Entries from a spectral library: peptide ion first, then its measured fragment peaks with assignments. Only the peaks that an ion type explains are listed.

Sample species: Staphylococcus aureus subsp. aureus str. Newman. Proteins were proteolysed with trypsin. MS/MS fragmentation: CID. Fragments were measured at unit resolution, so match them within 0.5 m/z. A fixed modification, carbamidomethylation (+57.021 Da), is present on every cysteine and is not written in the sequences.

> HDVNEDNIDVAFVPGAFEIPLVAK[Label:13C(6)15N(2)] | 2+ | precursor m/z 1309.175
535.36	7	y5
648.61	4	y6
920.59	5	b8-NH3
924.65	9	y8
937.51	8	b8
1052.63	18	y10 or b9
1149.68	94	y11
1150.70	63	y11 13C
1204.61	4	b11-H2O
1222.61	17	b11
1223.48	7	b11 13C
1248.78	17	y12
1249.75	13	y12 13C
1351.73	4	b12-H2O
1352.64	9	b12-NH3
1369.64	24	b12
1370.67	9	b12 13C
1395.77	10	y13
1396.73	11	y13 13C
1450.72	7	b13-H2O
1451.81	10	b13-NH3
1452.67	7	b13-NH3 13C
1467.02	18	y14
1468.64	100	b13
1469.76	45	b13 13C
1566.03	17	y15
1567.00	5	y15 13C
1680.93	13	y16
1682.00	12	y16 13C
1908.28	5	y18
1909.18	5	y18 13C
Confidence: 0.99